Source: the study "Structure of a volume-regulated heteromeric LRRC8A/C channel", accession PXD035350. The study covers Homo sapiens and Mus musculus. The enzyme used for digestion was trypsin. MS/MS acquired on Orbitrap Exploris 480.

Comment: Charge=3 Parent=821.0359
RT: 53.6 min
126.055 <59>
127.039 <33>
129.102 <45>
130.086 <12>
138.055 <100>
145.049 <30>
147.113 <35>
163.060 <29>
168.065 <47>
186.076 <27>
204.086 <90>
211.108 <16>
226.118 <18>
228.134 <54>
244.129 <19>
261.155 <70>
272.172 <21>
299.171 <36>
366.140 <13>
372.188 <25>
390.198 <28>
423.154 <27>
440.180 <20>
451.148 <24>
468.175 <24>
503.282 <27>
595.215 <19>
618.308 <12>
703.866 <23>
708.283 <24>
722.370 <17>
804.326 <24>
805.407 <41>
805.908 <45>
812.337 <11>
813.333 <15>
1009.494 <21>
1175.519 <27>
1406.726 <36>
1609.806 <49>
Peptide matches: {"GLN[Glycan:HexNAc2Hex4]LTEDTYKPR": "fairly confident"}
PTMs: an N-glycan of composition HexNAc2Hex4 on N3
Elemental formula: C101H165N19O51
Theoretical neutral mass: 2460.0902 Da
Share of listed intensity explained: 42%
Measured neutral mass: 2460.086 Da
Fragment matches: ox HexNAc fragment at 138.055 | ox HexNAc-2H2O at 168.065 | ox HexNAc-H2O at 186.076 | ox HexNAc at 204.086 | y2 at 272.172 | ox HexHexNAc at 366.140 | y6²⁺ at 390.198 | Y0²⁺ at 703.866 | Y1²⁺ at 805.407 | Y1²⁺+i at 805.908 | y8 at 1009.494 | Y0 at 1406.726 | Y1 at 1609.806